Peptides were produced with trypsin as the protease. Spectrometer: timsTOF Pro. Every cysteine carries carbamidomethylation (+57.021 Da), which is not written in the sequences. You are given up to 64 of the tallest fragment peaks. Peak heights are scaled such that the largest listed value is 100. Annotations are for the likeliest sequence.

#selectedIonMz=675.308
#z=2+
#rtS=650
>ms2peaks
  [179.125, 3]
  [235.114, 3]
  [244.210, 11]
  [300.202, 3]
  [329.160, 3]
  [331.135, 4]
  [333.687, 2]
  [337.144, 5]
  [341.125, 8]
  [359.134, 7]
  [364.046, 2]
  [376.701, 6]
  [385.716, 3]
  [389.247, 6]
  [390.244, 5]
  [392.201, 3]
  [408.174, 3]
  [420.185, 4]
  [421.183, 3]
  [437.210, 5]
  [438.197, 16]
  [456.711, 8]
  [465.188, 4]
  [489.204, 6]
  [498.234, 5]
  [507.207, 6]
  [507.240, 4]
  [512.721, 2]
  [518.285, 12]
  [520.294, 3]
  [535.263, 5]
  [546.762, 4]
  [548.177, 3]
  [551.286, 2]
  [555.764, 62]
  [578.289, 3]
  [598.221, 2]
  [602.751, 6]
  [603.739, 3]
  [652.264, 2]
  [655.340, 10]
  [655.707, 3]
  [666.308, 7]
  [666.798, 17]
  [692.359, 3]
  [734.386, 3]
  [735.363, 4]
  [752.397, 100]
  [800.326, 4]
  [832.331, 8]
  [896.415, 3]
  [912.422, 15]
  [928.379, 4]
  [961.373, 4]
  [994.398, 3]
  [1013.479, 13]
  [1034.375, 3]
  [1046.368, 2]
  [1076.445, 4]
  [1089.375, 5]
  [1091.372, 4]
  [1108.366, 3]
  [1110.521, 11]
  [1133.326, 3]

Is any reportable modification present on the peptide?
Yes. Mods: cyclisation to pyroglutamate on the N-terminus.

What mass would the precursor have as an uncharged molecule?
Subtract 1.00728 from the m/z and multiply the result by 2: 1348.601 Da.

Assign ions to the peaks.
389.247 is y3 +LTR, 518.285 is y4 +E, 655.340 is y5 +H, 752.397 is y6 +P, 376.701 is y6^2, 912.422 is y7 +C, 456.711 is y7^2, 1013.479 is y8 +T, 507.240 is y8^2, 1110.521 is y9 +P, 555.764 is y9^2, 337.144 is b3 +[-17.0265]-QQP, 438.197 is b4 +T, 598.221 is b5 +C, 832.331 is b7 +PH, 961.373 is b8 +E, 734.386 is y6-18, 735.363 is y6-17, 498.234 is y8-18^2, 546.762 is y9-18^2, 420.185 is b4-18, 666.308 is prec-18^2, 666.798 is prec-17^2, 235.114 is internal PH, 341.125 is internal PTC-18, 359.134 is internal PTC, 578.289 is internal PHELT

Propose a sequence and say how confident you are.
[-17.0265]-QQPTCPHELTR
Posterior probability: 0.99

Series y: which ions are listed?
y3, y4, y5, y6, y7, y8 and y9.